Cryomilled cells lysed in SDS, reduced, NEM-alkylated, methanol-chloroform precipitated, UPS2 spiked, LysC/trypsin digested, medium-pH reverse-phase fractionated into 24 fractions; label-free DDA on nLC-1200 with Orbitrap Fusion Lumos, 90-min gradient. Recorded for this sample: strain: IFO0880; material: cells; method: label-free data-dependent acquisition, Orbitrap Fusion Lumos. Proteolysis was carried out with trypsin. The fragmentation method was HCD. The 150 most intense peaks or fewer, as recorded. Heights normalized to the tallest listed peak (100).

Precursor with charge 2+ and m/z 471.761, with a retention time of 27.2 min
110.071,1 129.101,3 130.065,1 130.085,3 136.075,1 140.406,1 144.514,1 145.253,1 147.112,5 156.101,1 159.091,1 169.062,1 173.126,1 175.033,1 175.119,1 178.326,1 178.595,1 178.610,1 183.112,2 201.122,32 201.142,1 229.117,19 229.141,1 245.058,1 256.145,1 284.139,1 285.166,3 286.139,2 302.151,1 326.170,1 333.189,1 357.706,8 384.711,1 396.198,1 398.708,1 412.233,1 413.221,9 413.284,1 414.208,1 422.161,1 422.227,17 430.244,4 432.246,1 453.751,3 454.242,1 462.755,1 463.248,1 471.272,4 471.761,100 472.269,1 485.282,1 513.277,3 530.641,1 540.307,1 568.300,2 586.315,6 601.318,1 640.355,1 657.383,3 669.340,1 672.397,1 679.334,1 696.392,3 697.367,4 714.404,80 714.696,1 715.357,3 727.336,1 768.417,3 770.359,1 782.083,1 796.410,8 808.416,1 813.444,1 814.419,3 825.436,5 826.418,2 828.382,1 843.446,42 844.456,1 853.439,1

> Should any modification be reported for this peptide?
None to report.

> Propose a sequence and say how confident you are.
VEGARPWK (0.99)

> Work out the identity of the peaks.
- 129.101: y1-H2O
- 130.085: y1-NH3
- 147.112: y1
- 159.091: immonium W
- 201.122: a2
- 229.117: b2
- 256.145: int. PW-CO
- 284.139: int. PW
- 285.166: y4-NH3++
- 286.139: b3
- 333.189: y2
- 357.706: y6++
- 398.708: b7++
- 412.233: y3-H2O
- 413.221: y3-NH3
- 414.208: int. EGAR
- 422.227: y7++
- 430.244: y3
- 462.755: prec-H2O++
- 463.248: prec-NH3++
- 471.761: prec++
- 485.282: a5
- 513.277: b5
- 640.355: y5-NH3
- 657.383: y5
- 714.404: y6
- 768.417: a7
- 796.410: b7
- 825.436: y7-H2O
- 826.418: y7-NH3
- 843.446: y7
- 844.456: y7 13C

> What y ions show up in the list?
y1, y2, y3, y5, y6 and y7.